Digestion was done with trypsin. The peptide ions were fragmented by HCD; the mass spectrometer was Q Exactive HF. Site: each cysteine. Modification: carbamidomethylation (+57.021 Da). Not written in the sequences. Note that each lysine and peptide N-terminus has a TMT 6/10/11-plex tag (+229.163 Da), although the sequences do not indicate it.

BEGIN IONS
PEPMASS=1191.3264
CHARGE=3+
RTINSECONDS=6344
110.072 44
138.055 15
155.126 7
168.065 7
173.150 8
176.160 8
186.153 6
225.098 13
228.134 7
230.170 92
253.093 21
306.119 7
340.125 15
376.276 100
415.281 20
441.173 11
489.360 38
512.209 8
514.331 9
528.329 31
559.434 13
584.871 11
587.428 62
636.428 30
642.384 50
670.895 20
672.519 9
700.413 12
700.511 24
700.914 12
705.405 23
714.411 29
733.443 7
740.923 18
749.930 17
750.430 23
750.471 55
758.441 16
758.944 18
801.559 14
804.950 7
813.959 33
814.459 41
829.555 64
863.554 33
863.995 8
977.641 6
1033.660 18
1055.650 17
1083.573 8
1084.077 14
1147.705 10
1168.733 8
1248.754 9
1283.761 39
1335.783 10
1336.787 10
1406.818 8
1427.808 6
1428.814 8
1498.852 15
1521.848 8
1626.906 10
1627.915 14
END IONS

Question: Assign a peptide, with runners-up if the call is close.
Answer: KIEPELDGSAQVTSHDASTNGLINFIK
Posterior probability: 99%
Competing matches: none close

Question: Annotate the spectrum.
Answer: 376.276 y1, 230.170 tag ion, 829.555 b3, 587.428 b1, 750.471 y4, 642.384 b7²⁺, 110.072 Imm-H, 814.459 b11²⁺ 13C, 1283.761 b7, 489.360 y2, 813.959 b11²⁺, 863.554 y5, 528.329 b5²⁺, 636.428 y3, 714.411 b9²⁺, 700.511 b2, 705.405 b9-H2O²⁺, 750.430 b10²⁺ 13C, 253.093 int(HD), 415.281 b3²⁺, 670.895 b8²⁺, 740.923 b10-H2O²⁺, 1033.660 y7, 749.930 b10²⁺, 1055.650 b5, 1498.852 b10, 340.125 int(SHD), 801.559 a3, 1627.915 b11 13C, 1084.077 b16²⁺ 13C, 225.098 int(SH), 559.434 a1, 441.173 int(TSHD), 584.871 b6²⁺, 1336.787 y10 13C, 1335.783 y10, 1626.906 b11, 1147.705 y8, 1248.754 y9, 672.519 a2, 1406.818 y11, 1083.573 b16²⁺, 1521.848 y12, 1168.733 b6, 1428.814 b9 13C, 804.950 b11-H2O²⁺, 228.134 int(QV), 733.443 y4-NH3, 1427.808 b9